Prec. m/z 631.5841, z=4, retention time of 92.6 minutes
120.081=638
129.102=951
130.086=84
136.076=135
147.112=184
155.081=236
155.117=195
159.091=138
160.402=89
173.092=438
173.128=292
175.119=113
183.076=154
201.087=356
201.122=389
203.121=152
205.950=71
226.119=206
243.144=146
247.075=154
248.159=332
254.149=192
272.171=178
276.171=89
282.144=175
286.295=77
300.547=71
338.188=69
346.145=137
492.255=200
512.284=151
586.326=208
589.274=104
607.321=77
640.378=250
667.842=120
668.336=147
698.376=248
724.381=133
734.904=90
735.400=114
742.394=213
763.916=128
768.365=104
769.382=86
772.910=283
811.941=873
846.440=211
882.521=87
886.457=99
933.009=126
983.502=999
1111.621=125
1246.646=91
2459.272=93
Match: EAVMDINKPGPLFKPEN[-17.0265]GLLETK, less likely, 35%
Interpreted peaks: y(9) at 983.502, y(1)-H2O at 129.102, y(15)²⁺ at 811.941, immonium F at 120.081, a(2) at 173.092, b(2) at 201.087, y(2) at 248.159, int PGPLFK at 640.378, y(19)³⁺ at 698.376, int PG at 155.081, y(9)²⁺ at 492.255, y(1) at 147.112, b(3)-H2O at 282.144, b(2)-H2O at 183.076, int MD at 247.075, int PGPLF at 512.284, int NK at 243.144, int VMD at 346.145, y(17)²⁺ at 933.009, y(13)²⁺ isotope at 735.400, y(8) at 886.457, y(13)²⁺ at 734.904, int FK at 276.171, y(1)-NH3 at 130.086

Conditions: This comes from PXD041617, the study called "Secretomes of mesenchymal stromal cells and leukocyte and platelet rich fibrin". Taxon: Homo sapiens. Experimental condition: material: L-PRF conditioned medium; extract: conditioned medium, 3 kDa ultrafiltration. Proteins were proteolysed with trypsin. Measured on LTQ Orbitrap Elite (HCD).